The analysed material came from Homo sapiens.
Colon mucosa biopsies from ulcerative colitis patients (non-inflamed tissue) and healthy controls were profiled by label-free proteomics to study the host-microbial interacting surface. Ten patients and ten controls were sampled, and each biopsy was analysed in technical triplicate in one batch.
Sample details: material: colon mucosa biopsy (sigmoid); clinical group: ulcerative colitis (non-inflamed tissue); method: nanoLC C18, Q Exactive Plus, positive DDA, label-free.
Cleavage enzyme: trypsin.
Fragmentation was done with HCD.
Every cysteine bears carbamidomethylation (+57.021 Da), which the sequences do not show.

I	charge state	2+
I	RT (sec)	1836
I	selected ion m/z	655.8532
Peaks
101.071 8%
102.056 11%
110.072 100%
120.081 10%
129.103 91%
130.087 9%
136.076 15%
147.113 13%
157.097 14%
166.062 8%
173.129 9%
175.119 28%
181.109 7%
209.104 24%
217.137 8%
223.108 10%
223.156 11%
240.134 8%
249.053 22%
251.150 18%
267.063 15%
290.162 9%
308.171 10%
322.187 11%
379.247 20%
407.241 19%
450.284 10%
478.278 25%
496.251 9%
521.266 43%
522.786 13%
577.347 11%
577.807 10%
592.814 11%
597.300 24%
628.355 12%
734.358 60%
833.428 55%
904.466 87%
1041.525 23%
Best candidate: GVLHAVHTAYSR, probability 99%
Modified residues: none | Precursor error: +2.1 ppm | Intensity explained: 80% | From protein: Nitric oxide synthase, inducible (NOS2, P35228) | Position in protein: 1036-1047
Matched peaks: immonium H (110.072), a2+ (129.103), immonium Y (136.076), b2+ (157.097), y1+ (175.119), int. HA-CO (181.109), int. HA (209.104), int. LH-CO (223.156), int. LH (251.150), int. HAV (308.171), int. LHA (322.187), a4+ (379.247), b4+ (407.241), a5+ (450.284), b5+ (478.278), y4+ (496.251), y9++ (521.266), b6+ (577.347), y10++ (577.807), y5+ (597.300), y6+ (734.358), y7+ (833.428), y8+ (904.466), y9+ (1041.525)